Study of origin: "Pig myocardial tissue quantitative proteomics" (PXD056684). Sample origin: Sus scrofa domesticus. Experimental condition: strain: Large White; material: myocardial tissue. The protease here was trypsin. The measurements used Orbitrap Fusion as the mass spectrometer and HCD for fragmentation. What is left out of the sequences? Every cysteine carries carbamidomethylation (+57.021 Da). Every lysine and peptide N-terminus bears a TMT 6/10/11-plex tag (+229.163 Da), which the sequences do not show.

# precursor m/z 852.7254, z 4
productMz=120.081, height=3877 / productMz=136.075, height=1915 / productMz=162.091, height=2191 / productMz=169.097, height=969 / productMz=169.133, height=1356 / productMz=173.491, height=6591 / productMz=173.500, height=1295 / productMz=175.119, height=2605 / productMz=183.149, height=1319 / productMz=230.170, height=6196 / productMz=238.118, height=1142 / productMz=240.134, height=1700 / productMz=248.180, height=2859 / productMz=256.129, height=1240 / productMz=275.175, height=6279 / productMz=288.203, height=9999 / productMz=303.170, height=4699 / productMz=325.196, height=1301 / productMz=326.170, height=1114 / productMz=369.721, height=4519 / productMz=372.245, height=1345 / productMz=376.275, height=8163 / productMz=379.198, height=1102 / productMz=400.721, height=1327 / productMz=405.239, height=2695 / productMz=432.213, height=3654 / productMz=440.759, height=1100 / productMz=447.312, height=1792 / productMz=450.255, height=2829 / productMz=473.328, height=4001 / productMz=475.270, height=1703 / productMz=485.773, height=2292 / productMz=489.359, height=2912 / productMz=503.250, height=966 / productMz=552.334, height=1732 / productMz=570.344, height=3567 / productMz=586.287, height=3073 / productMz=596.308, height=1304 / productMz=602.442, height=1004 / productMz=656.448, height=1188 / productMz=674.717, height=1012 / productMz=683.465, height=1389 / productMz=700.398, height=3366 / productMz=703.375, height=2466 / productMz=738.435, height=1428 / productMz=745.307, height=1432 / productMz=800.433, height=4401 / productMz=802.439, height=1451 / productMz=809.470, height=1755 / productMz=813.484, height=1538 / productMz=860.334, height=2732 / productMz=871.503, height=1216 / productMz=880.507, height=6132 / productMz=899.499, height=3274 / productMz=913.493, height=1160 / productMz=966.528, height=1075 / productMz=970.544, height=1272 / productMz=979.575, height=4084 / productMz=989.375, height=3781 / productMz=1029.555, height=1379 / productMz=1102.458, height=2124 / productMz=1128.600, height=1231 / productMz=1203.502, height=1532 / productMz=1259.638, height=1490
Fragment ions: 175.119 = y1, 288.203 = y2, 700.398 = y6, 813.484 = y7, 1029.555 = y9, 372.245 = b2, 570.344 = b4, 738.435 = b6, 809.470 = b7, 880.507 = b8, 979.575 = b9, 552.334 = b4-18, 238.118 = internal-PTG-18, 240.134 = internal-PAA, 256.129 = internal-PTG, 326.170 = internal-DIP, 379.198 = internal-PPPS, 120.081 = Imm-F, 230.170 = whole tag
Proposed peptides: {"AAPTPAAAVPPPSPGVAPVPTGVFTDIPISN[+0.9840]IR": "90%"}
Modifications: deamidation on N31
Theoretical neutral mass: 3406.8703 Da
Mass error: +0.6 ppm
Explained intensity: 34%
Backbone bonds with an ion: 11 of 32
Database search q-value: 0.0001
Residues the ladder does not order: A1-A2, P3-T4, P5-A6, P10-F24, T25-D26, P28-N31